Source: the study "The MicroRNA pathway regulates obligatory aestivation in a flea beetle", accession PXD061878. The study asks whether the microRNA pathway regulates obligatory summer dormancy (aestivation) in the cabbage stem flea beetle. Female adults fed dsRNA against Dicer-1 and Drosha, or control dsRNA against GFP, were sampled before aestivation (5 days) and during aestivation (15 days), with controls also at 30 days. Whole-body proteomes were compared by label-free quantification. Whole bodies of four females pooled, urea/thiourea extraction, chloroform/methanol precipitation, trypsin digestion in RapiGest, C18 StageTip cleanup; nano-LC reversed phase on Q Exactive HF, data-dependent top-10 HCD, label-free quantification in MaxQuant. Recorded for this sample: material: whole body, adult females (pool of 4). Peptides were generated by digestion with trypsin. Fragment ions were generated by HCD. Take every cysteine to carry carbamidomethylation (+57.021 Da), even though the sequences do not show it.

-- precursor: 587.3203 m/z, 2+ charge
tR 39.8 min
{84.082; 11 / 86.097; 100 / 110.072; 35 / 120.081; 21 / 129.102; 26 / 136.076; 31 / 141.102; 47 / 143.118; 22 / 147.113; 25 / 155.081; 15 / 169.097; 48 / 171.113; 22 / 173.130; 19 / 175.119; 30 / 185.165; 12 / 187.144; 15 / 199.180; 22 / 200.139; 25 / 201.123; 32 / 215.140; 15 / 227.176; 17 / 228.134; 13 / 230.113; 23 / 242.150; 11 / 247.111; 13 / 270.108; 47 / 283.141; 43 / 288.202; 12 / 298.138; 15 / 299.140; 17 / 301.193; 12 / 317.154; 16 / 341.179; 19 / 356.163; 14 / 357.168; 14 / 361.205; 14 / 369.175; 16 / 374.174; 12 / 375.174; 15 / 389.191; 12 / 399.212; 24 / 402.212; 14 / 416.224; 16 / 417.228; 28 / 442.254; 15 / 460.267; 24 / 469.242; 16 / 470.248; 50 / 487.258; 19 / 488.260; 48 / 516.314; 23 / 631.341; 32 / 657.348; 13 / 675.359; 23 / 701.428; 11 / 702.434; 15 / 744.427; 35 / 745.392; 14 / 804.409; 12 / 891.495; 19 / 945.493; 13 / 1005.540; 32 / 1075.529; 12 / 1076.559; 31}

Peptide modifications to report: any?
Nope.

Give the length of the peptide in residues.
Its length is 12 residues.

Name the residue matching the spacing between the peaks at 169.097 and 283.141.
The gap comes to 114.044. The residue that fits is asparagine (N), residue mass 114.043.

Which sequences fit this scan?
PANFLDVGGGVK
Conf.: 90%

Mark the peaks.
84.082 is imm(K-NH3) | 86.097 is imm(L/I) | 120.081 is imm(F) | 129.102 is y1-H2O | 141.102 is a2 | 147.113 is y1 | 169.097 is b2 | 283.141 is b3 | 516.314 is y6 | 631.341 is y7 | 744.427 is y8 | 891.495 is y9 | 1005.540 is y10

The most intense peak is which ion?
The ion at m/z 86.097 is imm(L/I), corresponding to the immonium ion of leucine or isoleucine.

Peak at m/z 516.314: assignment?
Assignment for m/z 516.314: y6, i.e. the last 6 residues (VGGGVK), charge 1+.

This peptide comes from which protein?
Succinate--CoA ligase [GDP-forming] subunit beta, mitochondrial (PSYICH_LOCUS4622, A0A9P0CNI8), residues 314 to 325.

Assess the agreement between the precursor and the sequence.
m/z (calc) = 587.3168; error = +6.0 ppm.